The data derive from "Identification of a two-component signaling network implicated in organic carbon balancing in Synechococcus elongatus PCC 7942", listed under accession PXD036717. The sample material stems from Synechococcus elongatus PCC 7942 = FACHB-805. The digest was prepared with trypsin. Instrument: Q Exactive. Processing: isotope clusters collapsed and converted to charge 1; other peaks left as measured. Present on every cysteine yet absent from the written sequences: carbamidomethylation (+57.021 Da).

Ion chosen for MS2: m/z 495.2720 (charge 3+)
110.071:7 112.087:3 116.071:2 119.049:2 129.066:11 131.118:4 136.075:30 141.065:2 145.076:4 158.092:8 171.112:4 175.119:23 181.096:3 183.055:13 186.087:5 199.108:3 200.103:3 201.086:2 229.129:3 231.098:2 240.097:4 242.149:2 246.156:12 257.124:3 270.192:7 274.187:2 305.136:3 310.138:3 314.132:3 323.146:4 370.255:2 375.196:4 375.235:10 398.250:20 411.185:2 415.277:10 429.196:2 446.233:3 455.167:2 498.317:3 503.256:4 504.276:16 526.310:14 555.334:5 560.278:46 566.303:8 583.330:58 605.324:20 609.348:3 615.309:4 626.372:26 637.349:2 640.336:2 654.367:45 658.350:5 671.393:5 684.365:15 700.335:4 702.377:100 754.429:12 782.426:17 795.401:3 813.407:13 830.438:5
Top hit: RLQQGAQPTETVR, probability 0.99
Mods: none; Chemical formula: C61H106N22O21; Intensity explained: 71%; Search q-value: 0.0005; From protein: Small ribosomal subunit protein bS16 (rpsP, Q31MB7); Position in protein: 56-68; Residues whose order the peaks leave open: R1-L2
Marked peaks: 702.377 -> y6; 583.330 -> b5; 654.367 -> b6; 626.372 -> a6; 175.119 -> y1; 605.324 -> y5; 398.250 -> b3; 782.426 -> b7; 504.276 -> y4; 684.365 -> y6-H2O; 526.310 -> b4; 813.407 -> y7-NH3; 754.429 -> a7; 129.066 -> internal GA; 375.235 -> y3; 158.092 -> y1-NH3; 566.303 -> b5-NH3; 270.192 -> b2; 186.087 -> internal QG; 555.334 -> a5; 830.438 -> y7; 171.112 -> internal PT-CO; 112.087 -> imm R-NH3; 200.103 -> internal AQ; 257.124 -> internal QQ; 199.108 -> internal PT; 181.096 -> internal PT-H2O; 229.129 -> internal QQ-CO; 498.317 -> a4; 274.187 -> y2; 370.255 -> a3; 242.149 -> internal LQ; 429.196 -> internal PTET; 231.098 -> internal TE